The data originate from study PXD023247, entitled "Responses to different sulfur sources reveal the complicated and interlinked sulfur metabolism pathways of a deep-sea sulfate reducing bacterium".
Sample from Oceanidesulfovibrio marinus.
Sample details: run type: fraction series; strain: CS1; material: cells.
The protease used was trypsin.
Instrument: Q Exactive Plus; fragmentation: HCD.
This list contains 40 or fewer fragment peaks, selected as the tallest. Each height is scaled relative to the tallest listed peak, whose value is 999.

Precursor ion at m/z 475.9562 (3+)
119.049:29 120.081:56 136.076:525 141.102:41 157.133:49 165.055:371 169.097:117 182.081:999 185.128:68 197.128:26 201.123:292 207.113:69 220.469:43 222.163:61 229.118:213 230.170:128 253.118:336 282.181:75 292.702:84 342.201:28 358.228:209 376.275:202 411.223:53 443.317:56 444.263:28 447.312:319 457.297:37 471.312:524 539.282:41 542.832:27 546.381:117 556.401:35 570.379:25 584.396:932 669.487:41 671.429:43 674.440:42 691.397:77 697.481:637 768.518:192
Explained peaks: a2 = 201.123, b2 = 229.118, whole tag = 230.170, b3 = 342.201, y1 = 376.275, y2 = 447.312, y8(2+) = 542.832, y3 = 546.381, y4 = 674.440
What it could be: {"DLLPALEQVAK[+229.1629]": "99%"}
Monoisotopic mass: 1424.8442 Da
Explained intensity: 19%
Bond coverage: 6 of 10
From protein: Chaperonin GroEL (groL, A0A6P1ZMB9)
Species: Oceanidesulfovibrio marinus